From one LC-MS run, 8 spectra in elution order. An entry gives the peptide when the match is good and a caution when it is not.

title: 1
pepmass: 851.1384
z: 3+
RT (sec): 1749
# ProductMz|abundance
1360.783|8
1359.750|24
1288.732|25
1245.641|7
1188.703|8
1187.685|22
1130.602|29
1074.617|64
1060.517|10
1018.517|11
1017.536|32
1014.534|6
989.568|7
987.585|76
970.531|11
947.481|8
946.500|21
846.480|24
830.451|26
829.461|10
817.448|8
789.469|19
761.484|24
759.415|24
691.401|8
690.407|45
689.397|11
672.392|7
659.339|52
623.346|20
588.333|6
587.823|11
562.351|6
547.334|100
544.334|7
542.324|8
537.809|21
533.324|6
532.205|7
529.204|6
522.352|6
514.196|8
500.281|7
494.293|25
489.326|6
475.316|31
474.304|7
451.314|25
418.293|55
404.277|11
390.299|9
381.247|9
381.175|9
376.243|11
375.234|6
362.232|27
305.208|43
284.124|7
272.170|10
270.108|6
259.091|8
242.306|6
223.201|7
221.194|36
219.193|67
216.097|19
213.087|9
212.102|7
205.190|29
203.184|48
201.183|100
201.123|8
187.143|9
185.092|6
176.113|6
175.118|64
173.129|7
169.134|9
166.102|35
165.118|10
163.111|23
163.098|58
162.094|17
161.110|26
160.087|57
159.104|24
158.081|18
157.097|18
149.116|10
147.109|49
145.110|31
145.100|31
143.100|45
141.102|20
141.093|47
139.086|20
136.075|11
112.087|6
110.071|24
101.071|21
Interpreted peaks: 175.118 y(1); 272.170 y(2); 761.484 y(4); 381.247 y(4)++; 987.585 y(6); 494.293 y(6)++; 1074.617 y(7); 537.809 y(7)++; 1187.685 y(8); 1288.732 y(9); 418.293 b(1); 547.334 b(2); 759.415 b(4); 830.451 b(5); 1014.534 b(7)-CH4SO; 1060.517 b(7)-H2O; 1245.641 b(9)-NH3; 390.299 a(1); 284.124 internal PN[Deamidated]A; 532.205 internal PN[Deamidated]AM[Oxidation]T; 112.087 imm(R-NH3); 305.208 intact tag
Top candidate: [iTRAQ8plex]-LEPN[Deamidated]AM[Oxidation]TLATISPEGK[iTRAQ8plex]PR selected as M+1, probability 90%
Mods: an iTRAQ 8-plex tag on the N-terminus, deamidation on N4, oxidation on M6 and an iTRAQ 8-plex tag on K16
Observed mass: 2550.393 Da (M+1 peak)
Residues the ladder does not order: P3-N4, M6-A9, P13-E14, G15-K16

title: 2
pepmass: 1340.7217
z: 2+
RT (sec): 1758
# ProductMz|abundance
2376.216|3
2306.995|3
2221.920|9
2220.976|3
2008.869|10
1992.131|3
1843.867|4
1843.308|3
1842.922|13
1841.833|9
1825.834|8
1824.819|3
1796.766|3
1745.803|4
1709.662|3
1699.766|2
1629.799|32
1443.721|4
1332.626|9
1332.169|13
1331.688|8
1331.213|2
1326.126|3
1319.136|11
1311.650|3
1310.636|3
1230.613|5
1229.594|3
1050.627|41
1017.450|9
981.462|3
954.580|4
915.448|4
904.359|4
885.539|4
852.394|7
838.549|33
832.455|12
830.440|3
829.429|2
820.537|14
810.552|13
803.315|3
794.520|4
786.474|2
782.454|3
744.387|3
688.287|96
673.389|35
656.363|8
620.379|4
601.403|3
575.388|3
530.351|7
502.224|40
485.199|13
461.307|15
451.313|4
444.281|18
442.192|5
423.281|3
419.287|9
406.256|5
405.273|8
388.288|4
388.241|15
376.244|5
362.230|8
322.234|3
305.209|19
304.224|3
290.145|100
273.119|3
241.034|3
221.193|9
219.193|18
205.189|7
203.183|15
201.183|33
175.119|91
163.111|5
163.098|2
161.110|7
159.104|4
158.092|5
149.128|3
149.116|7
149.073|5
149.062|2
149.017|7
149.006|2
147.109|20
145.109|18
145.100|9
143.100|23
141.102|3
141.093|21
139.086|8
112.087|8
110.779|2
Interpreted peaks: 175.119 y(1); 290.145 y(2); 502.224 y(4); 688.287 y(6); 803.315 y(7); 904.359 y(8); 1017.450 y(9); 1229.594 y(11); 1443.721 y(13); 1629.799 y(15); 1841.833 y(17); 406.256 b(1); 838.549 b(2); 1050.627 b(4); 782.454 b(9)++; 1992.131 b(13); 158.092 y(1)-NH3; 273.119 y(2)-NH3; 485.199 y(4)-NH3; 1824.819 y(17)-NH3; 820.537 b(2)-H2O; 810.552 a(2); 1331.213 precursor-H2O++; 1331.688 precursor-NH3++; 112.087 imm(R-NH3); 305.209 intact tag; 1825.834 y(17)-NH3 isotope
Top candidate: [iTRAQ8plex]-TK[iTRAQ8plex]PN[Deamidated]GETILVITDGEPDDR selected as M+1, probability 90%
Mods: an iTRAQ 8-plex tag on the N-terminus, an iTRAQ 8-plex tag on K2 and deamidation on N4
Observed mass: 2679.429 Da (M+1 peak)
Residues the ladder does not order: P3-N4, G5-E6, T7-I8, G14-E15, P16-D17

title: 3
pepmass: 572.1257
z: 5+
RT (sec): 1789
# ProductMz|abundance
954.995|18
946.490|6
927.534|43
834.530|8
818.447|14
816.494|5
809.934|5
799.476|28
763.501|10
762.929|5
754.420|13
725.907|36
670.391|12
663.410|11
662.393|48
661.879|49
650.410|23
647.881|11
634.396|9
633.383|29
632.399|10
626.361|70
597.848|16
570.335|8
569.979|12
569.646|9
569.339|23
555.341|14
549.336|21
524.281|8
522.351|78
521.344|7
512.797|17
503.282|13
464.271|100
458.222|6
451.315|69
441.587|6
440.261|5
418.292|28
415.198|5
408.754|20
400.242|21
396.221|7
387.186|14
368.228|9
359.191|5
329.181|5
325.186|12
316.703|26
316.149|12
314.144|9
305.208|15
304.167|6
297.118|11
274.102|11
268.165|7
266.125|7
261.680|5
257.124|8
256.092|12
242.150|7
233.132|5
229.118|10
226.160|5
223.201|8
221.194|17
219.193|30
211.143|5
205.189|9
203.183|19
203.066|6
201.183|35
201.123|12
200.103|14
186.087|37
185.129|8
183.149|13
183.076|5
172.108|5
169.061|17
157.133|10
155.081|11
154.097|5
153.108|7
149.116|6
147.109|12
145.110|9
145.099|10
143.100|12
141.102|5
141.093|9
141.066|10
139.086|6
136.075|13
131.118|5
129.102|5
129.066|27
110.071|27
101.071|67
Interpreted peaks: 451.315 y(1); 226.160 y(1)++; 522.351 y(2); 261.680 y(2)++; 650.410 y(3); 763.501 y(4); 834.530 y(5); 418.292 b(1); 549.336 b(2); 799.476 b(4); 400.242 b(4)++; 927.534 b(5); 464.271 b(5)++; 512.797 b(6)++; 569.339 b(7)++; 597.848 b(8)++; 626.361 b(9)++; 661.879 b(10)++; 725.907 b(11)++; 754.420 b(12)++; 818.447 b(13)++; 954.995 b(16)++; 632.399 y(3)-H2O; 633.383 y(3)-NH3; 809.934 b(13)-NH3++; 521.344 a(2); 129.066 internal GA; 157.133 internal IA-CO; 172.108 internal AQ-CO; 183.149 internal PL-CO; 185.129 internal IA; 186.087 internal QG; 200.103 internal AQ; 201.123 internal DI-CO; 203.066 internal SD; 211.143 internal PL; 229.118 internal DI; 242.150 internal IQ; 256.092 internal ASD-H2O; 257.124 internal GAQ; 266.125 internal HQ; 268.165 internal PLG; 274.102 internal ASD; 314.144 internal QGQ; 316.149 internal SDI; 325.186 internal PLGG; 387.186 internal ASDI; 396.221 internal QPLG; 524.281 internal PLGGAQ; 101.071 imm(Q); 110.071 imm(H)
Top candidate: [iTRAQ8plex]-IMIHQPLGGAQGQASDIAIQAK[iTRAQ8plex] selected as M+1, probability 99%
Mods: an iTRAQ 8-plex tag on the N-terminus and an iTRAQ 8-plex tag on K22
Observed mass: 2855.592 Da (M+1 peak)
Residues the ladder does not order: I3-H4, A14-D16

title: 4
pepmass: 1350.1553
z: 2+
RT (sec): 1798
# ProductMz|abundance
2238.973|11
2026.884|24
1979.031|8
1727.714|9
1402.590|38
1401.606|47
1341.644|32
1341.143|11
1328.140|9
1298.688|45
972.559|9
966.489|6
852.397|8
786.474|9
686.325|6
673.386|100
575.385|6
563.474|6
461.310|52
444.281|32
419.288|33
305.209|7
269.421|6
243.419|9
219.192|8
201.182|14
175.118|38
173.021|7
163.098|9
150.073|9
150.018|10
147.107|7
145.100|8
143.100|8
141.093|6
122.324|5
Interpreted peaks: 175.118 y(1); 852.397 y(7); 1401.606 y(12); 1727.714 y(16); 2026.884 y(19); 2238.973 y(21); 461.310 b(1); 673.386 b(3); 786.474 b(4); 972.559 b(6); 1298.688 b(10); 1341.143 precursor-H2O++; 1341.644 precursor-NH3++; 305.209 intact tag
Top candidate: [iTRAQ8plex]-RPDIVSPGGN[Deamidated]AYGEEMTATC[Carbamidomethyl]LR, probability 90%
Mods: an iTRAQ 8-plex tag on the N-terminus, deamidation on N10 and carbamidomethylation on C20
Observed mass: 2698.296 Da
Residues the ladder does not order: P2-D3, V5-S6, P7-N10, A11-E15, M16-L21

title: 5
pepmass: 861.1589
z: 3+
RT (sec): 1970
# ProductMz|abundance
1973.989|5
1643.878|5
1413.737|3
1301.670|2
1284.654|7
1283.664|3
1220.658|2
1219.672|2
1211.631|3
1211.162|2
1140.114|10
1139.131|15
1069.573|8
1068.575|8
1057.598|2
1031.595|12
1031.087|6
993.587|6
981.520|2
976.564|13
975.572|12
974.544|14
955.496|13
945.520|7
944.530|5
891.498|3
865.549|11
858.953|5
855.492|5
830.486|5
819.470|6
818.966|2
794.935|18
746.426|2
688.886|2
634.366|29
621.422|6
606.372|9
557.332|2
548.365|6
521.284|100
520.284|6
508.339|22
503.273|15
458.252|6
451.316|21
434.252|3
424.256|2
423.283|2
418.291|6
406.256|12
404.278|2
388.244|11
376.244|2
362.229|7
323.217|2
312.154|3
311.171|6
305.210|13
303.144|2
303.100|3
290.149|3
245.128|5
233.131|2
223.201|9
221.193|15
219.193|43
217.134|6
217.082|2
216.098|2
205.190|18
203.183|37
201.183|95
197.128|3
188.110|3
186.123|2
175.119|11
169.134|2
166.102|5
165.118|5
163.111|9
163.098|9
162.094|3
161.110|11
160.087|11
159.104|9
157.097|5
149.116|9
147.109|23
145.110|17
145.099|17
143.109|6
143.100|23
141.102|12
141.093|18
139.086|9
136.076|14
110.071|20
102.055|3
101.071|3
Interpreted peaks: 451.316 y(1); 508.339 y(2); 621.422 y(3); 865.549 y(5); 993.587 y(6); 819.470 y(11)++; 974.544 y(14)++; 1031.087 y(15)++; 406.256 b(1); 521.284 b(2); 634.366 b(3); 830.486 b(5); 944.530 b(6); 1057.598 b(7); 1220.658 b(8); 688.886 b(9)++; 794.935 b(11)++; 858.953 b(12)++; 976.564 y(6)-NH3; 503.273 b(2)-H2O; 606.372 a(3); 855.492 precursor-NH3+++; 311.171 internal PVN; 424.256 internal IPVN; 101.071 imm(Q); 136.076 imm(Y); 305.210 intact tag; 1031.595 y(15)++ isotope
Top candidate: [iTRAQ8plex]-TDIPVNIYRPN[Deamidated]QPFIGK[iTRAQ8plex], probability 95%
Mods: an iTRAQ 8-plex tag on the N-terminus, deamidation on N11 and an iTRAQ 8-plex tag on K17
Observed mass: 2580.455 Da
Residues the ladder does not order: P4-V5, P10-N11, P13-F14

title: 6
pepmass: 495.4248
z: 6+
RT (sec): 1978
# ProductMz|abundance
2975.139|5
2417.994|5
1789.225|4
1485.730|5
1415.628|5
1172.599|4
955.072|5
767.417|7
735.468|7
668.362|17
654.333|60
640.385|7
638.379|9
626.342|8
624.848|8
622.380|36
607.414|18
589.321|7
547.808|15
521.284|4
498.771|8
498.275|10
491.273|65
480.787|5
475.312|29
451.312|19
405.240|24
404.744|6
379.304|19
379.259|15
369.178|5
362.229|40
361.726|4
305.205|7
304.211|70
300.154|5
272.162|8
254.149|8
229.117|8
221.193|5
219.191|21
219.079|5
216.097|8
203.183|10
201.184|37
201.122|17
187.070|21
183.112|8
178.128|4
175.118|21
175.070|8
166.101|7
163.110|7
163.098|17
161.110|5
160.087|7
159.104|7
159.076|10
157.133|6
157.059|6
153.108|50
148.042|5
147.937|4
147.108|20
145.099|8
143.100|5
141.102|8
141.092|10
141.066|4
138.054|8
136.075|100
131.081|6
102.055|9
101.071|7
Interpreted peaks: 175.118 y(1); 607.414 y(2); 304.211 y(2)++; 361.726 y(3)++; 405.240 y(4)++; 498.275 y(6)++; 547.808 y(7)++; 362.229 b(1); 491.273 b(2); 654.333 b(3); 767.417 b(4); 626.342 a(3); 131.081 internal SA-CO; 141.066 internal SA-H2O; 157.059 internal SS-H2O; 159.076 internal SA; 175.070 internal SS; 183.112 internal LS-H2O; 187.070 internal DA; 201.122 internal LS; 216.097 internal SQ; 219.079 internal AM[Oxidation]; 229.117 internal LD; 300.154 internal LDA; 101.071 imm(Q); 102.055 imm(E); 136.075 imm(Y)
Top candidate: [iTRAQ8plex]-GEYLSSSQLDALSAM[Oxidation]VADSN[Deamidated]K[iTRAQ8plex]R, probability 90%
Mods: an iTRAQ 8-plex tag on the N-terminus, oxidation on M15, deamidation on N20 and an iTRAQ 8-plex tag on K21
Observed mass: 2966.505 Da
Residues the ladder does not order: S5-M15, A17-D18

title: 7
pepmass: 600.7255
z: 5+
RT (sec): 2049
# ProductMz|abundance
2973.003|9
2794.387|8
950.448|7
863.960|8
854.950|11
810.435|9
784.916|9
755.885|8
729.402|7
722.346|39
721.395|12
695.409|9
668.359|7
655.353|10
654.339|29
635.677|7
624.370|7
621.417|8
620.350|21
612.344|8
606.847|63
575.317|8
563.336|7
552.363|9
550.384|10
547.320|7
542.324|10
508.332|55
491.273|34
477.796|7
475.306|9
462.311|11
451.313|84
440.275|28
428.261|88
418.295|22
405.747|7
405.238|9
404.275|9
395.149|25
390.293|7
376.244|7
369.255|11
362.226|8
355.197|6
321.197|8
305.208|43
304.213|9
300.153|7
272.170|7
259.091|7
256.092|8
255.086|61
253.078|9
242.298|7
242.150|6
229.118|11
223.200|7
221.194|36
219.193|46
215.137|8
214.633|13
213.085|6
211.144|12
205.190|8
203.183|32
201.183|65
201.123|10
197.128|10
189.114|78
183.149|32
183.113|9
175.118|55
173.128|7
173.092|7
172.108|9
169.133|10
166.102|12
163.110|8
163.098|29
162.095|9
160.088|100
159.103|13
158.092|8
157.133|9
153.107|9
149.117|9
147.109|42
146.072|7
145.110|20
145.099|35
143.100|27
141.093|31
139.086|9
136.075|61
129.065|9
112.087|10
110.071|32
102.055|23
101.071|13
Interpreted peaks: 175.118 y(1); 428.261 y(4); 214.633 y(4)++; 369.255 b(1)++; 462.311 b(3)++; 542.324 b(4)++; 606.847 b(5)++; 784.916 b(8)++; 863.960 b(10)++; 158.092 y(1)-NH3; 854.950 b(10)-H2O++; 101.071 imm(Q); 102.055 imm(E); 112.087 imm(R-NH3)
Top candidate: [iTRAQ8plex]-K[iTRAQ8plex]SVC[Carbamidomethyl]EPMQTGITAIDAM[Oxidation]IPVGR selected as M+1, probability 75%; something unlisted, probability 25%
Observed mass: 2998.591 Da (M+1 peak)

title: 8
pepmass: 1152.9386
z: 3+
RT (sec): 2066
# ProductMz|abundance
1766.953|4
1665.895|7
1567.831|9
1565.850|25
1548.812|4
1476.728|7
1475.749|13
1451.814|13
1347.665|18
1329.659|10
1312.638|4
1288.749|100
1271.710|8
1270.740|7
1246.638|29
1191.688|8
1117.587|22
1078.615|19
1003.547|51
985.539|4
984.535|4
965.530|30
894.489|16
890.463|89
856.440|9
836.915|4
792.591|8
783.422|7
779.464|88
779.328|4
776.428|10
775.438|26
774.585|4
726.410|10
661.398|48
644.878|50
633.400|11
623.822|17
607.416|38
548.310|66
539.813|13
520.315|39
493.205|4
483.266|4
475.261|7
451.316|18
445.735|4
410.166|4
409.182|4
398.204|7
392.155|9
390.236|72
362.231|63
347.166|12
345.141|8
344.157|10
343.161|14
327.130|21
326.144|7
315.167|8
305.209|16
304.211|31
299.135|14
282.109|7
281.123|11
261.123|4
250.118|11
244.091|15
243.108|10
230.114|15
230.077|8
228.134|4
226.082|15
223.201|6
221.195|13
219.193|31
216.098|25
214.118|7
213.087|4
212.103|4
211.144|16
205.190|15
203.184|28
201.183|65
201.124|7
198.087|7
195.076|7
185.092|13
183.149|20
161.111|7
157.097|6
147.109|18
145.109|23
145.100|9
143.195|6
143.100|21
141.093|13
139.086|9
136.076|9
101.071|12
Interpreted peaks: 451.316 y(1); 607.416 y(2); 304.211 y(2)++; 779.464 y(4); 390.236 y(4)++; 894.489 y(5); 965.530 y(6); 483.266 y(6)++; 1078.615 y(7); 539.813 y(7)++; 1191.688 y(8); 1288.749 y(9); 644.878 y(9)++; 1451.814 y(10); 726.410 y(10)++; 1565.850 y(11); 783.422 y(11)++; 362.231 b(1); 548.310 b(2); 661.398 b(3); 775.438 b(4); 890.463 b(5); 1003.547 b(6); 1117.587 b(7); 1246.638 b(8); 1347.665 b(9); 1475.749 b(10); 1270.740 y(9)-H2O; 1271.710 y(9)-NH3; 1548.812 y(11)-NH3; 985.539 b(6)-H2O; 1329.659 b(9)-H2O; 520.315 a(2); 633.400 a(3); 183.149 internal PI-CO; 198.087 internal NT-H2O; 201.124 internal TV; 211.144 internal PI; 212.103 internal TQ-H2O; 214.118 internal VN; 216.098 internal NT; 226.082 internal NE-H2O; 228.134 internal IN; 230.077 internal ND; 230.114 internal TQ; 243.108 internal QN; 244.091 internal NE; 261.123 internal YP; 315.167 internal TVN; 326.144 internal TQN-H2O; 327.130 internal NET-H2O; 343.161 internal IND; 344.157 internal TQN; 345.141 internal NET; 101.071 imm(Q); 136.076 imm(Y); 305.209 intact tag
Top candidate: [iTRAQ8plex]-GWINDINETQNTTVNYPIIADGDRK[iTRAQ8plex] selected as M+1, probability 90%
Mods: an iTRAQ 8-plex tag on the N-terminus and an iTRAQ 8-plex tag on K25
Observed mass: 3455.794 Da (M+1 peak)
Residues the ladder does not order: N11-V14, G22-D23

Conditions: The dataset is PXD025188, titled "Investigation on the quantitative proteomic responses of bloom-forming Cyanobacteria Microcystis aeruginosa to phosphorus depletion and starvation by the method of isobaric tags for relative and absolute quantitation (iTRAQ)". Species of origin: Microcystis aeruginosa. Recorded for this sample: strain: FACHB-905; material: cells; medium: BG-11 with varied phosphorus; time: 7 days; mixed conditions: phosphorus 5.4 mg/L (2 replicates), 0.054 mg/L (3 replicates), 0 mg/L (3 replicates); fraction: SCX fraction 10. Proteins were digested with trypsin. Note that the data were acquired on Q Exactive HF with HCD fragmentation.